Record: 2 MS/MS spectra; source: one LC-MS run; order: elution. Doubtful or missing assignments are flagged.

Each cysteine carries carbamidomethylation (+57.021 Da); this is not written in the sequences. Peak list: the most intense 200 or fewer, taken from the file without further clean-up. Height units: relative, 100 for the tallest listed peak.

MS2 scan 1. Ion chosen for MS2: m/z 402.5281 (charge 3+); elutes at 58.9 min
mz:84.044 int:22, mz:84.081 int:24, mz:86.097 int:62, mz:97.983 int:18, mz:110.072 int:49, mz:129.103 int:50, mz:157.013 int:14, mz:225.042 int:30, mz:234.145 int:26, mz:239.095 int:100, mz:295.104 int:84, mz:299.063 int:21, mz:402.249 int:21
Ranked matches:
1) KCFEYFPSK [45%]
Measured neutral mass: 1204.562 Da
Labelled peaks: immonium E-18 at 84.044 | immonium K-17 at 84.081 | y1-18 at 129.103 | y2 at 234.145

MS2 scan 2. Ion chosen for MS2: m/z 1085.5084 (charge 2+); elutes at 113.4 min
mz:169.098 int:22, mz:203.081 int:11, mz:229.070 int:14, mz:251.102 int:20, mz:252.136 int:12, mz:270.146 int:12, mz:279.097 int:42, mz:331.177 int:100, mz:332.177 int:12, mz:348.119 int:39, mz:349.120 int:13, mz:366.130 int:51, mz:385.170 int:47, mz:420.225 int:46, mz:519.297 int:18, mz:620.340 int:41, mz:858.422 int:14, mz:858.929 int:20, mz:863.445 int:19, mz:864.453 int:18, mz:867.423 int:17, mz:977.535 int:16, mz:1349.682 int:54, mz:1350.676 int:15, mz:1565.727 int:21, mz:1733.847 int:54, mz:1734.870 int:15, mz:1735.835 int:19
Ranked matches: no peptide assigned
Measured neutral mass: 2169.002 Da

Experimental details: The sample was taken from Caenorhabditis elegans. The sample: material: whole animals, neuronal proteins labelled by TurboID; genotype: pkc-1(nj3) loss of function; pan-neuronal TurboID; time: young adult; extract: streptavidin-enriched proteins, total peptides. Enzyme: trypsin. MS/MS on Q Exactive HF, fragmentation by HCD.